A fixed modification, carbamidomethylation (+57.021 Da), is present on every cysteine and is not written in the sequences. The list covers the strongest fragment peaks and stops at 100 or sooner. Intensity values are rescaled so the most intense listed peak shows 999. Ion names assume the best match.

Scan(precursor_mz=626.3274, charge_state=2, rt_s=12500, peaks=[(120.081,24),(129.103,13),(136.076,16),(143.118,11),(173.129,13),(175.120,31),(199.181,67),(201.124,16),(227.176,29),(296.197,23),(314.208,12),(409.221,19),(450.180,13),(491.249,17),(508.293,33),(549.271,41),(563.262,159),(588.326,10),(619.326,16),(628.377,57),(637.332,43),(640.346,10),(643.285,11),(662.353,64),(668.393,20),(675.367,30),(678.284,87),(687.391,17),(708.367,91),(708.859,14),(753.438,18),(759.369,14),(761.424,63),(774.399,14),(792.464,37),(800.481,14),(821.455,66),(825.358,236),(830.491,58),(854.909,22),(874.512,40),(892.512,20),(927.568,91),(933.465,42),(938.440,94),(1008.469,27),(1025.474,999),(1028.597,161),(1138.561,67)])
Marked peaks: 175.120 (y1), 450.180 (y3), 563.262 (y4), 678.284 (y5), 825.358 (y6), 938.440 (y7), 1025.474 (y8), 1138.561 (y9), 227.176 (b2), 314.208 (b3), 296.197 (b3-H2O), 199.181 (a2), 173.129 (IS-CO internal), 201.124 (IS internal), 120.081 (Imm-F)
Sequence: IISLFDLCDR
Assignment confidence: high, 99%
Formula: C55H90N14O17S | Calculated monoisotopic mass: 1250.6329 Da | Error: +5.9 ppm | Share of listed intensity explained: 60% | Measured neutral mass: 1250.640 Da

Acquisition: Species in the dataset: Homo sapiens and Toxoplasma gondii RH. The peptides come from proteins digested with trypsin. MS instrument: Q Exactive HF.